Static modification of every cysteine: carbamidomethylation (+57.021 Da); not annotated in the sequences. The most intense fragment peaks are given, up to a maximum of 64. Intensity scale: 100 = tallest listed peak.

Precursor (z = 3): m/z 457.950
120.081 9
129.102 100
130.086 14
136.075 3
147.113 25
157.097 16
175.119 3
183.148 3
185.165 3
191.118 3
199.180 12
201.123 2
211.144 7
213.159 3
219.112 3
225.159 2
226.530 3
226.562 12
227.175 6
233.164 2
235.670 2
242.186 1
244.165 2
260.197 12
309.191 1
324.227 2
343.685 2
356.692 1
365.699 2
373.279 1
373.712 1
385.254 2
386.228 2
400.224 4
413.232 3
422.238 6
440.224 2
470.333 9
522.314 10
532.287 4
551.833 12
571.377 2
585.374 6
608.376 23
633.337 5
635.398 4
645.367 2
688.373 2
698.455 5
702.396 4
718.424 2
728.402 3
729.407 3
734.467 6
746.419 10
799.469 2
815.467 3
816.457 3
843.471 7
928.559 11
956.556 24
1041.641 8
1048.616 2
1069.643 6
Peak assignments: y1 +K at 147.113; y2 +I at 260.197; y3 +L at 373.279; y4 +P at 470.333; y4(2+) at 235.670; y5 +T at 571.377; y9(2+) at 551.833; y10(2+) +I at 608.376; b2 +GV at 157.097; b6 at 688.373; y1-17 at 130.086; a2 at 129.102; a3 at 242.186; int(PL-28) at 183.148; int(VI-28) at 185.165; int(LI-28) at 199.180; int(PL) at 211.144; int(VI) at 213.159; int(LI) at 227.175; int(PLI) at 324.227; int(IFRD) at 532.287; imm F at 120.081
Sequence: GVIFRDITPLIK (confident)
Modifications: none | Elemental formula: C65H110N16O16 | Calculated monoisotopic mass: 1370.8286 Da | Cleavages seen: 8 of 11 | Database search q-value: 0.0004 | From protein: Adenine phosphoribosyltransferase (apt, H9UDI3) | Position in protein: 17-28 | Species: Fervidobacterium pennivorans

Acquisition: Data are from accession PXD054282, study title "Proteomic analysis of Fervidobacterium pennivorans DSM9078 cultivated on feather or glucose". Sample species: Fervidobacterium pennivorans DSM 9078. The sample: strain: DSM 9078; genome: CP003260. Enzymatic digestion was performed using trypsin. Acquisition instrument: Orbitrap Exploris 480.